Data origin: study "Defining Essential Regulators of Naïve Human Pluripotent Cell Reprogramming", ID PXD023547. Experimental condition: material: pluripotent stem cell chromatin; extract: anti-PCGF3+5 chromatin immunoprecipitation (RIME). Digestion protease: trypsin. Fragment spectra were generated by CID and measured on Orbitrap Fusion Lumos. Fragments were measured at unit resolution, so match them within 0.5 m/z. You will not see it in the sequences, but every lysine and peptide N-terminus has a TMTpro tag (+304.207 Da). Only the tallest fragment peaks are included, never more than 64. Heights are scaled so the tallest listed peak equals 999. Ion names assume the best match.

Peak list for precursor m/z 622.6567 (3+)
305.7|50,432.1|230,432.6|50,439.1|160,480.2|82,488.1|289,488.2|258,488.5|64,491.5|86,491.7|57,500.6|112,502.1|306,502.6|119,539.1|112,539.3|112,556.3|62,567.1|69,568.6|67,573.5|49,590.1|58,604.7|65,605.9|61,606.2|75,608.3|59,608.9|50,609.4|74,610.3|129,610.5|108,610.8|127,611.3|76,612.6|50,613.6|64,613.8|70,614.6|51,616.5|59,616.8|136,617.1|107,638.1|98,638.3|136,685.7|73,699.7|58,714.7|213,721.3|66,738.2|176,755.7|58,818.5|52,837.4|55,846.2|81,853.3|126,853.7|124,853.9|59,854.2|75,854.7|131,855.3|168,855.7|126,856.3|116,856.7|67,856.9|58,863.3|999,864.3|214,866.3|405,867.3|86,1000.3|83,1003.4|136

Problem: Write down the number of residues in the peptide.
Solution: Its length is 14 residues.

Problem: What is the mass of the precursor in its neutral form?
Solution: Taking the proton mass 1.00728 off the m/z and then multiplying by 3 gives 1864.948 Da.

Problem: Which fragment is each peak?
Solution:
y_5+: 567.1
y_6+: 638.3
y_8+: 863.3
y_8++: 432.1
y_9+: 1000.3
y_9++: 500.6
y_13++: 699.7
b_2+: 539.3
b_3+: 610.3
b_4+: 738.2
b_5+: 866.3
b_6+: 1003.4
b_6++: 502.1
b_13++ or y_8-NH3+: 846.2
parent-H2O+++: 616.8
y_8+ isotope: 864.3
b_5+ isotope: 867.3

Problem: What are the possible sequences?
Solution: YAAQQHPQAAASYR (99%)

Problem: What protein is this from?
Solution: RNA-binding protein 14 (RBM14, Q96PK6), residues 528 to 541.

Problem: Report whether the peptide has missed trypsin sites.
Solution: None.

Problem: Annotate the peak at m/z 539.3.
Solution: The peak at m/z 539.3 is b_2+: the first 2 residues (YA), charge 1+.